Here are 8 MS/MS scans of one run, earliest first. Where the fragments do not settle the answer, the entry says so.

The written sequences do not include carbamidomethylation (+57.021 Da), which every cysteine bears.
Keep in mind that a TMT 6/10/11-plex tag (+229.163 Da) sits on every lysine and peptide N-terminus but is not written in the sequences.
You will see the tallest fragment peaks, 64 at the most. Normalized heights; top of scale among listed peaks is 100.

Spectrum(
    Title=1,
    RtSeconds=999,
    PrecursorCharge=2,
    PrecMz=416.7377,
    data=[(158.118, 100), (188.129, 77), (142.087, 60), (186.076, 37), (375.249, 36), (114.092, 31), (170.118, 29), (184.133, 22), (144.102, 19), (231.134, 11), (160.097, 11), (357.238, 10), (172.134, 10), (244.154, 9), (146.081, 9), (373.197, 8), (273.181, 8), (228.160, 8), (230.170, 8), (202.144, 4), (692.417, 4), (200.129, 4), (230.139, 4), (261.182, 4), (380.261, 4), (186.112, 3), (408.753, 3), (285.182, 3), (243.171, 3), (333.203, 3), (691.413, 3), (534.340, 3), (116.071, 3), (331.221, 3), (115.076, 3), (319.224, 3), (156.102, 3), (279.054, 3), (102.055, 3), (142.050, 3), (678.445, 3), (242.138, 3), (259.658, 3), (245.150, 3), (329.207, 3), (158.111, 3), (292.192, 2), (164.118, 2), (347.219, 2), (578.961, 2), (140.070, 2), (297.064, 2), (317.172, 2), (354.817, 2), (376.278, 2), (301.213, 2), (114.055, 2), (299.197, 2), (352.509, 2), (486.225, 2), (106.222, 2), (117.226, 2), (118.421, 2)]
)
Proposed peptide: unassigned

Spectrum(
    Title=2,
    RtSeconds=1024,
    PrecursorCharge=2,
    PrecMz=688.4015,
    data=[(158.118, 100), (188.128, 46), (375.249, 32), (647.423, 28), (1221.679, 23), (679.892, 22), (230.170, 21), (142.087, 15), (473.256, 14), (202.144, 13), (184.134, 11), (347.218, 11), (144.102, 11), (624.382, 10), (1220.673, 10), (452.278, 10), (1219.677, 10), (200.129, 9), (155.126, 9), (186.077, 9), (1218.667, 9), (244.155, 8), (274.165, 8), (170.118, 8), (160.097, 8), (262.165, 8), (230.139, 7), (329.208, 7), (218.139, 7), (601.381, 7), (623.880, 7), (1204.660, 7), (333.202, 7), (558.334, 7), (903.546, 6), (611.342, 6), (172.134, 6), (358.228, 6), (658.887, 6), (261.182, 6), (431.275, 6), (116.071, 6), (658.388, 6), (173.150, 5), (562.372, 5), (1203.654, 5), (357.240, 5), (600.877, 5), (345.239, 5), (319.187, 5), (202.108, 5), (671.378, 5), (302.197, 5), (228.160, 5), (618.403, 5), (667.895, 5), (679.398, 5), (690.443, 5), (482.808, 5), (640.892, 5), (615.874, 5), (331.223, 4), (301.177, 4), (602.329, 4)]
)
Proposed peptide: QDREKLE
Confidence in the match: 35%
Explained peaks: 679.89 p-NH3++, 230.17 tag ion, 473.26 b2, 452.28 y5++, 601.38 y3-NH3, 558.33 b5++, 903.55 y5, 611.34 b3-H2O, 358.23 b1, 618.40 y3, 679.40 p-H2O++

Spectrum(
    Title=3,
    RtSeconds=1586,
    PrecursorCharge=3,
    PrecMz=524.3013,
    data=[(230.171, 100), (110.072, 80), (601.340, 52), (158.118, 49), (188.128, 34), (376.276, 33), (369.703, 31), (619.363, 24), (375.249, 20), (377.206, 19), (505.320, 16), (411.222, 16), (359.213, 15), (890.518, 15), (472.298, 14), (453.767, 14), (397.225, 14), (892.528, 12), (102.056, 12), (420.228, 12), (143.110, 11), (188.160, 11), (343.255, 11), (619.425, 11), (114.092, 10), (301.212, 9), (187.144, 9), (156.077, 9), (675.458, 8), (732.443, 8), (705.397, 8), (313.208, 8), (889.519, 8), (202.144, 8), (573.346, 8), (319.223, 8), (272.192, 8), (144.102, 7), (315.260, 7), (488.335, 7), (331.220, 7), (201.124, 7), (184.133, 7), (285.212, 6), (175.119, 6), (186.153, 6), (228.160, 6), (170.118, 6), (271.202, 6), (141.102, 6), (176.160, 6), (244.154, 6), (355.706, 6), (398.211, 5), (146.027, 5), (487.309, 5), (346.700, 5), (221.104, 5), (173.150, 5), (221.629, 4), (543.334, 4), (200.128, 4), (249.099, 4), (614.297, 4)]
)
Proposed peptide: none found

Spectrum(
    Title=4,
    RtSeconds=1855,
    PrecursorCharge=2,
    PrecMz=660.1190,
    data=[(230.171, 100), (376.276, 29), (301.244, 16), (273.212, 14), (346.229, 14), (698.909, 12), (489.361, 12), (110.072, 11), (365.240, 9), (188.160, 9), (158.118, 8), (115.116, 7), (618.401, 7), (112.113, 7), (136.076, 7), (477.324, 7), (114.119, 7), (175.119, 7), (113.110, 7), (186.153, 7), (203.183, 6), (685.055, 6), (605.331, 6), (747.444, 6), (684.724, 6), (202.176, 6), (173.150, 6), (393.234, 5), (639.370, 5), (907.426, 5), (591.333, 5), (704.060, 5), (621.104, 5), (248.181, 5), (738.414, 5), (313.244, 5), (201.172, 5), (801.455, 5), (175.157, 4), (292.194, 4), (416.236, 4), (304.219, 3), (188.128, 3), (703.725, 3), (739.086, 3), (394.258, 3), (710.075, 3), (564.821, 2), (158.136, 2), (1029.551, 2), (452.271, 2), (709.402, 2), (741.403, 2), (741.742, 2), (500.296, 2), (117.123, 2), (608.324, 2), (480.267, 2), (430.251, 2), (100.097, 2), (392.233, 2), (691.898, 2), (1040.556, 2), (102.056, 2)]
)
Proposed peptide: unidentified

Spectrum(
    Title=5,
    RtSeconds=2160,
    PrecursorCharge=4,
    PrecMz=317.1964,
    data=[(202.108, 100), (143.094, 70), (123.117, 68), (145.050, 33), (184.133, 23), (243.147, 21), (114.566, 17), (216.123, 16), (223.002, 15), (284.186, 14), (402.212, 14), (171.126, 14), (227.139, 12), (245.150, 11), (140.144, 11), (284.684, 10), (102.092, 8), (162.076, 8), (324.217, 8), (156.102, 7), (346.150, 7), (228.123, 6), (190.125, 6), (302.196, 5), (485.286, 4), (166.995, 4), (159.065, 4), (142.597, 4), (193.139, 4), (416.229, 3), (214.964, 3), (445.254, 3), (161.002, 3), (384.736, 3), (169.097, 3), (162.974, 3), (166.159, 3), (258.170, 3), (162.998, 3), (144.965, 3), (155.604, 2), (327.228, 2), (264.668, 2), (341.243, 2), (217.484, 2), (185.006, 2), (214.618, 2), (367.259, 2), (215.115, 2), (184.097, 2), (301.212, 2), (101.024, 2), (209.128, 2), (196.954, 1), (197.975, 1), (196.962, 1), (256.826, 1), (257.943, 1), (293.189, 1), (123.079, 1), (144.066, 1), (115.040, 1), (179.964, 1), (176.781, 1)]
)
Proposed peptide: no reliable match

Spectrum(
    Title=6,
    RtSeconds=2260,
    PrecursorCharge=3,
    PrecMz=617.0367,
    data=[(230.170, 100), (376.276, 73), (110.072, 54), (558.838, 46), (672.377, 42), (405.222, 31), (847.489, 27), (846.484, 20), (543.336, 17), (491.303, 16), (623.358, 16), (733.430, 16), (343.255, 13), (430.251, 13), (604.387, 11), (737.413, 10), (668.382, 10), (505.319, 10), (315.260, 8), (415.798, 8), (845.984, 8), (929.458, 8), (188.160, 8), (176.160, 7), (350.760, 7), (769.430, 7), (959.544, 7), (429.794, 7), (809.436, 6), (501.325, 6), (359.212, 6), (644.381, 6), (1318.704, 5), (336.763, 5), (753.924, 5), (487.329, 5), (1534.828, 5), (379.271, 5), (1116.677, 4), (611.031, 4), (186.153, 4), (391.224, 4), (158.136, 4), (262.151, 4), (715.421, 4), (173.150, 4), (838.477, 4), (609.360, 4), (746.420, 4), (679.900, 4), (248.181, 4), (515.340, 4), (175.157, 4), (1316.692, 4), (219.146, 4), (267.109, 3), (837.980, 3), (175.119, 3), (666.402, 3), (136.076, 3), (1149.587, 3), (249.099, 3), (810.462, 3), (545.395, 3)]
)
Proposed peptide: TEDLKAEIDK
Confidence in the match: 40%
Explained peaks: 230.17 tag ion, 376.28 y1, 558.84 b6++, 491.30 y2, 623.36 b7++, 733.43 y4, 604.39 y3, 737.41 b9++, 1116.68 b6, 611.03 p-H2O+++, 715.42 y4-H2O, 679.90 b8++
Apparently also in the isolation window: EALEHLCTYEK (3+), giving 430.25 b2, 505.32 y2, 543.34 b3, 668.38 y3, 672.38 b4, 769.43 y4, 809.44 b5, 929.46 y5

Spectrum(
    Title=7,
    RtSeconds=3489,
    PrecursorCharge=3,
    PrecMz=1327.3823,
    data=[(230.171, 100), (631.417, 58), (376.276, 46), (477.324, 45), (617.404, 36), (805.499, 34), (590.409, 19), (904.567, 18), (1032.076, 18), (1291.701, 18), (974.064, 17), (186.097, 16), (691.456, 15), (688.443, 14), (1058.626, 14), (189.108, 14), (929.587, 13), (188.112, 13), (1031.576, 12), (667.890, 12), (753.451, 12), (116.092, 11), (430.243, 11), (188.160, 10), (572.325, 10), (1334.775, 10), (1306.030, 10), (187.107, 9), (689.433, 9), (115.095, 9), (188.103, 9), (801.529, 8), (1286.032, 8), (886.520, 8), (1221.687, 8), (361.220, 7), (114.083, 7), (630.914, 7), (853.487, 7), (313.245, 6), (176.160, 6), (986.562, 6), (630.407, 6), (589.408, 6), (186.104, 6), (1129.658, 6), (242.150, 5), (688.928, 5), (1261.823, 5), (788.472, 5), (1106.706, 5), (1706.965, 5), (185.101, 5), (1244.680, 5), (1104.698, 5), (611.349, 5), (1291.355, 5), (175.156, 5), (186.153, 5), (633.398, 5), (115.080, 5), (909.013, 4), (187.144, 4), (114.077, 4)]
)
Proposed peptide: not identified

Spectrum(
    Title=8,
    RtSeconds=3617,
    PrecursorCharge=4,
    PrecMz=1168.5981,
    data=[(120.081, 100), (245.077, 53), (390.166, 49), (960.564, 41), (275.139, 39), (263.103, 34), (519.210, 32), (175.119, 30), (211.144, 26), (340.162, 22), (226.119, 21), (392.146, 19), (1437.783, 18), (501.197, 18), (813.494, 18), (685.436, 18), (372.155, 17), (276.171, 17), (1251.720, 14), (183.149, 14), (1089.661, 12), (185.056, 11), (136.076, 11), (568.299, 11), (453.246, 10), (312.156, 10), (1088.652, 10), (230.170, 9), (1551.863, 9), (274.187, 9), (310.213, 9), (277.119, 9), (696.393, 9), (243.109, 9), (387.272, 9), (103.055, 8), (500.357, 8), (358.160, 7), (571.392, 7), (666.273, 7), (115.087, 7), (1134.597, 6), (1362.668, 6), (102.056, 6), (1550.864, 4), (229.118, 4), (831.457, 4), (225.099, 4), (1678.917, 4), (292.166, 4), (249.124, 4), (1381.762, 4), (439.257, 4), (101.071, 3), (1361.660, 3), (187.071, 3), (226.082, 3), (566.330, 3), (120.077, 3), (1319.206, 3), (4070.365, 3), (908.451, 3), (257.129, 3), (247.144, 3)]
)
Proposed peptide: unidentified

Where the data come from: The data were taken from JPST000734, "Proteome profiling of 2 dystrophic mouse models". Organism(s): Mus musculus. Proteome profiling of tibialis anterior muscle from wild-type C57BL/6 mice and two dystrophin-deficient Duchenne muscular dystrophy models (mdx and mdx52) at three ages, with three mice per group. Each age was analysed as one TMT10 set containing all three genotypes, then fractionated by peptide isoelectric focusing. The sample: strain: C57BL/6 background; material: tibialis anterior muscle; health: mixed: healthy and Duchenne muscular dystrophy models; time: 16 weeks of age; multiplexed genotypes: wild type, mdx, mdx52 (3 mice each); fraction: IEF fraction 65. Protease: trypsin. Mass spectrometer Q Exactive, fragmentation HCD.